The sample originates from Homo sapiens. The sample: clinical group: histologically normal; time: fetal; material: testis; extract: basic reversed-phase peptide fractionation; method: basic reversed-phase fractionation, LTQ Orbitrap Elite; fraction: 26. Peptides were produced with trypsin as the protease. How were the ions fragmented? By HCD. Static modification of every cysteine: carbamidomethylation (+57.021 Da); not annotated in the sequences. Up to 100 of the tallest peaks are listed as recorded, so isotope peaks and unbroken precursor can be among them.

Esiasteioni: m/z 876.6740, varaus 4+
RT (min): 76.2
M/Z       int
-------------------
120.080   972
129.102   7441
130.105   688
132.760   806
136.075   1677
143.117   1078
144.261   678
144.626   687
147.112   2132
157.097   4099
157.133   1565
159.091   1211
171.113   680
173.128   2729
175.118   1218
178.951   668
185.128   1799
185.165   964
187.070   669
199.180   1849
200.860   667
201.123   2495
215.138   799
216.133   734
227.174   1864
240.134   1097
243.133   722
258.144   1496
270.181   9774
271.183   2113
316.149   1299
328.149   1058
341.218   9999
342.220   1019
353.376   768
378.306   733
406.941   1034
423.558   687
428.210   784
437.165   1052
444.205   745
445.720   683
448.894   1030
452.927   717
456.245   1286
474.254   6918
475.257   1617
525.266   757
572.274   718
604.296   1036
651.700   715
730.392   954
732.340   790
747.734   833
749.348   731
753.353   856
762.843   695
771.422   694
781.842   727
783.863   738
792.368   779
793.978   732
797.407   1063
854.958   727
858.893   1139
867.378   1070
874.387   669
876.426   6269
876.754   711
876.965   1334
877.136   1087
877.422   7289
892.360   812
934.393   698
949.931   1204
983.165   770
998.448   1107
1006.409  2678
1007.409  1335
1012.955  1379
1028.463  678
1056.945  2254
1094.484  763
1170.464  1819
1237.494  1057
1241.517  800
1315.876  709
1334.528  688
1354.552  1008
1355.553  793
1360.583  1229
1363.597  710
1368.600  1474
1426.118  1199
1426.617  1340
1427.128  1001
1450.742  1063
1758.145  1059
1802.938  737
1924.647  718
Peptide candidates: {"(carb)-LIALSIDSVEDHLAWSKDINAYNCEEPTEK": "strong, 90%"}
Mods: carbamylation on the N-terminus | Chemical formula: C152H235N39O54S | Calculated mass: 3502.6562 Da | Backbone bonds with an ion: 9 of 29 | Organism: Homo sapiens | Neutral mass: 3502.667 Da | Stretches of unproven order: L4-I19, N20-Y22, P27-E29
Peak labels:
129.102 a1
130.105 a1 isotope
136.075 imm. Y
147.112 y1
157.097 b1
159.091 imm. W
258.144 y2-H2O
270.181 b2
271.183 b2 isotope
316.149 internal-SID
328.149 internal-EPT
341.218 b3
342.220 b3 isotope
456.245 y4-H2O
474.254 y4
475.257 y4 isotope
732.340 y6
892.360 y7
1006.409 y8
1007.409 y8 isotope
1354.552 y11
1355.553 y11 isotope